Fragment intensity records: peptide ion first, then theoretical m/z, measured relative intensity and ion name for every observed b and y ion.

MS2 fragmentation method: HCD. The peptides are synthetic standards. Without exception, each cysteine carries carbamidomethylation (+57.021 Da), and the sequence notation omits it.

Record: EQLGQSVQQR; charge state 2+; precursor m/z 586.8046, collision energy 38
175.1190 ; intensité 560 y1
258.1085 ; intensité 880 b2
303.1775 ; intensité 333 y2
431.2361 ; intensité 507 y3
530.3045 ; intensité 267 y4
617.3365 ; intensité 1000 y5
745.3951 ; intensité 253 y6
802.4166 ; intensité 947 y7
915.5007 ; intensité 413 y8

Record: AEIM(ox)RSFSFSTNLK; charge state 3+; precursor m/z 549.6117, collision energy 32
147.1128 ; intensité 500 y1
201.0870 ; intensité 691 b2
260.1969 ; intensité 206 y2
281.6634 ; intensité 15 y5++
309.1574 ; intensité 29 b5++
314.1711 ; intensité 59 b3
352.6734 ; intensité 44 b6++
355.1976 ; intensité 59 y6++
374.2398 ; intensité 118 y3
426.2076 ; intensité 44 b7++
469.7237 ; intensité 29 b8++
475.2875 ; intensité 177 y4
562.3195 ; intensité 632 y5
593.8144 ; intensité 103 y10++
617.3076 ; intensité 29 b5
667.3321 ; intensité 471 y11++
704.3396 ; intensité 103 b6
709.3879 ; intensité 279 y6
723.8741 ; intensité 1000 y12++
788.3954 ; intensité 221 y13++
796.4199 ; intensité 471 y7
851.4080 ; intensité 74 b7
938.4400 ; intensité 74 b8
943.4883 ; intensité 44 y8

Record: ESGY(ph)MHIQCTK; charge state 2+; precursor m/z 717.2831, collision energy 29
147.1128 ; intensité 410 y1
248.1605 ; intensité 130 y2
408.1911 ; intensité 570 y3
459.2202 ; intensité 190 y7++
536.2497 ; intensité 710 y4
580.7350 ; intensité 240 y8++
609.2458 ; intensité 1000 y9++
649.3338 ; intensité 930 y5
652.7618 ; intensité 790 y10++
785.2324 ; intensité 200 b6
786.3927 ; intensité 870 y6
917.4332 ; intensité 480 y7
1217.4843 ; intensité 180 y9
1287.4534 ; intensité 160 b10

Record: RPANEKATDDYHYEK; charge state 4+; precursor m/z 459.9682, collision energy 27
147.1128 ; intensité 220 y1
276.1554 ; intensité 150 y2
288.6425 ; intensité 240 y4++
348.6930 ; intensité 150 b6++
370.1741 ; intensité 890 y5++
384.2116 ; intensité 170 b7++
427.6876 ; intensité 220 y6++
434.7354 ; intensité 40 b8++
439.2187 ; intensité 370 y3
466.8773 ; intensité 50 y11+++
485.2010 ; intensité 260 y7++
492.2489 ; intensité 120 b9++
535.7249 ; intensité 1000 y8++
549.7623 ; intensité 440 b10++
564.2534 ; intensité 110 b14+++
568.2838 ; intensité 50 b5
571.2435 ; intensité 520 y9++
576.2776 ; intensité 250 y4
631.2940 ; intensité 40 b11++
696.3787 ; intensité 80 b6
699.8235 ; intensité 40 b12++
739.3409 ; intensité 70 y5
767.4158 ; intensité 80 b7
854.3679 ; intensité 140 y6
969.3948 ; intensité 240 y7
1070.4425 ; intensité 70 y8

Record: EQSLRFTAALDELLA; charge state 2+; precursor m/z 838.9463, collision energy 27
203.1390 ; intensité 170 y2
258.1085 ; intensité 57 b2
316.2231 ; intensité 38 y3
502.7616 ; intensité 132 b9++
559.3036 ; intensité 151 b10++
614.3256 ; intensité 38 b5
616.8171 ; intensité 415 b11++
681.3384 ; intensité 1000 b12++
737.8804 ; intensité 208 b13++
761.3940 ; intensité 19 b6
794.4225 ; intensité 19 b14++
862.4418 ; intensité 76 b7
933.4789 ; intensité 94 b8
1004.5160 ; intensité 170 b9
1117.6000 ; intensité 189 b10
1232.6270 ; intensité 94 b11
1361.6696 ; intensité 226 b12
1474.7537 ; intensité 151 b13

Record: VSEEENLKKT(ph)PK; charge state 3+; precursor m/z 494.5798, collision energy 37
147.1128 ; intensité 150 y1
187.1077 ; intensité 160 b2
244.1656 ; intensité 1000 y2
425.1796 ; intensité 60 y3
454.7519 ; intensité 40 y7++
519.2732 ; intensité 40 y8++
553.2745 ; intensité 90 y4
583.7945 ; intensité 40 y9++
648.3158 ; intensité 50 y10++
681.3695 ; intensité 120 y5
691.8318 ; intensité 190 y11++
794.4536 ; intensité 80 y6
908.4965 ; intensité 70 y7
1037.5391 ; intensité 30 y8
1166.5817 ; intensité 30 y9

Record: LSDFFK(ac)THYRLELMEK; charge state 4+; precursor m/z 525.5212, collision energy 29
147.1128 ; intensité 140 y1
201.1234 ; intensité 160 b2
276.1554 ; intensité 60 y2
316.1503 ; intensité 20 b3
407.1959 ; intensité 40 y3
459.7575 ; intensité 30 y7++
497.2659 ; intensité 40 y11+++
520.2800 ; intensité 30 y4
541.2892 ; intensité 120 y8++
546.2887 ; intensité 350 y12+++
595.3115 ; intensité 640 y13+++
609.8186 ; intensité 140 y9++
633.6538 ; intensité 560 y14+++
660.3425 ; intensité 490 y10++
662.6645 ; intensité 950 y15+++
745.3952 ; intensité 730 y11++
790.3988 ; intensité 90 b12++
818.9294 ; intensité 1000 y12++
846.9409 ; intensité 10 b13++
892.4636 ; intensité 320 y13++
949.9771 ; intensité 50 y14++

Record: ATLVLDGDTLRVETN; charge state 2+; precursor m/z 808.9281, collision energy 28
133.0608 ; intensité 183 y1
173.0921 ; intensité 85 b2
234.1084 ; intensité 354 y2
286.1761 ; intensité 439 b3
363.1510 ; intensité 49 y3
385.2445 ; intensité 695 b4
462.2195 ; intensité 49 y4
498.3286 ; intensité 146 b5
578.3220 ; intensité 49 b11++
613.3555 ; intensité 73 b6
616.8095 ; intensité 37 y11++
618.3206 ; intensité 219 y5
627.8563 ; intensité 24 b12++
666.3437 ; intensité 37 y12++
670.3770 ; intensité 12 b7
692.3776 ; intensité 37 b13++
722.8857 ; intensité 37 y13++
731.4046 ; intensité 110 y6
742.9014 ; intensité 37 b14++
785.4039 ; intensité 24 b8
832.4523 ; intensité 195 y7
886.4517 ; intensité 61 b9
947.4792 ; intensité 110 y8
1004.5007 ; intensité 610 y9
1119.5277 ; intensité 963 y10
1155.6368 ; intensité 134 b11
1232.6117 ; intensité 1000 y11
1254.7052 ; intensité 110 b12
1331.6802 ; intensité 207 y12
1383.7478 ; intensité 183 b13
1444.7642 ; intensité 24 y13
1484.7955 ; intensité 12 b14